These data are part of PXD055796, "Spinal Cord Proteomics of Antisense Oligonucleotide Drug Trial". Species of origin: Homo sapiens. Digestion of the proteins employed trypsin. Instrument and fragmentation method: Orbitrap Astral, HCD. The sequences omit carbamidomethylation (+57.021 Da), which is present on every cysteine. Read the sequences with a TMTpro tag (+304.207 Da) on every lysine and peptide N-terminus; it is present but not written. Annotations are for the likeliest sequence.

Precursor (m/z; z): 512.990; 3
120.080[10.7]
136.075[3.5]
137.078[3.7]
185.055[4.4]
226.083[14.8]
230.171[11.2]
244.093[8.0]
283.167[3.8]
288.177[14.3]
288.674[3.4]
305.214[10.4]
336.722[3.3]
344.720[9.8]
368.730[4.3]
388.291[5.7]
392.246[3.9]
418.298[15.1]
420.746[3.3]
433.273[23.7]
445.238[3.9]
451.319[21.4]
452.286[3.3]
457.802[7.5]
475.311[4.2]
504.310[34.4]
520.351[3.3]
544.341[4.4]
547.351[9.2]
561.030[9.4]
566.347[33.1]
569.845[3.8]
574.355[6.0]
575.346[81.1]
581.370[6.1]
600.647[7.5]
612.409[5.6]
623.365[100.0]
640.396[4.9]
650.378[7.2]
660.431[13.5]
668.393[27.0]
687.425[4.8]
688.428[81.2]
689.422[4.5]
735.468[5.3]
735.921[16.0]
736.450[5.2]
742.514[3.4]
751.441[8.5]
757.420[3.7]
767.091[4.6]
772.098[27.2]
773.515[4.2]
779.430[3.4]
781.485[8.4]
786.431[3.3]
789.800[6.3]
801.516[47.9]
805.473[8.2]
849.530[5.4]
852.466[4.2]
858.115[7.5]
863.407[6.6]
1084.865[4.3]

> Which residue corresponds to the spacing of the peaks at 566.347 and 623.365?
Gap 57.018: glycine (G), residue mass 57.021.

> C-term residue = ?
K, lysine.

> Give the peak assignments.
451.32 = y1+ +K; 566.35 = y2+ +D; 623.37 = y3+ +G; 736.45 = y4+ +I; 368.73 = y4++; 849.53 = y5+ +L; 433.27 = b1+ +Q; 504.31 = b2+ +A; 575.35 = b3+ +A; 688.43 = b4+ +I; 801.52 = b5+ +L; 544.34 = y8-NH3++; 547.35 = a3+; 660.43 = a4+; 773.52 = a5+; 305.21 = intact tag

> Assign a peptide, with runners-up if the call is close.
QAAILIGDK
Probability: 99%

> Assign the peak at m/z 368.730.
Identity of m/z 368.730: y4++ - the last 4 residues (IGDK), charge 2+.

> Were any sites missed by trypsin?
None were missed.

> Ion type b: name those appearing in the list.
b1, b2, b3, b4 and b5.

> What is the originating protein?
Heat shock-related 70 kDa protein 2 (HSPA2, P54652), residues 379 to 387.